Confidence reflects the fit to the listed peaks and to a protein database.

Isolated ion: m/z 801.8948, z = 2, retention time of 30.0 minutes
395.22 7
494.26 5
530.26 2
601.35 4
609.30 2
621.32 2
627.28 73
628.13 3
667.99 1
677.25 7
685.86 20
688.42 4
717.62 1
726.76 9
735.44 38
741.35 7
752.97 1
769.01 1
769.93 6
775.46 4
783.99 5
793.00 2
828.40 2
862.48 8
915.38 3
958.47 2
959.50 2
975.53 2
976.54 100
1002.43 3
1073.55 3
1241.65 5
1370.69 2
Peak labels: 627.28 is y6 | 741.35 is y7 | 828.40 is y8 | 915.38 is y9 | 1002.43 is y10 | 601.35 is b4 | 688.42 is b5 | 775.46 is b6 | 862.48 is b7 | 976.54 is b8 | 1241.65 is b11 | 1370.69 is b12 | 609.30 is y6-H2O | 958.47 is b8-H2O | 959.50 is b8-NH3 | 628.13 is y6+i
Proposed peptides:
* [TMT6plex]-VNSASSSNPPAEVD, confident
Mods: a TMT 6/10/11-plex tag on the N-terminus
Formula: C63[13C]4H108N17[15N]O27
Calculated mass: 1601.7736 Da
Mass error: +0.9 ppm
Share of listed intensity explained: 67%
Protein's organism: Homo sapiens
Measured neutral mass: 1601.775 Da
Order not shown by the fragments: V1-A4, P9-A11, V13-D14

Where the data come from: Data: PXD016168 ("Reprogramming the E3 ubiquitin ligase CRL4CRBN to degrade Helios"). The sample under study is from Homo sapiens. Experimental condition: run type: fraction series; strain: Jurkat; material: cells; health: T-cell acute lymphoblastic leukemia cell line; time: 4 hours; tmt channels: vehicle (DMSO) x3, ALV1 1 µM, ALV2 1 µM; fraction: 7. Enzyme: trypsin. The peptide ions were fragmented by CID; the mass spectrometer was Orbitrap Fusion Lumos. MS2 resolution: low (0.5 m/z tolerance).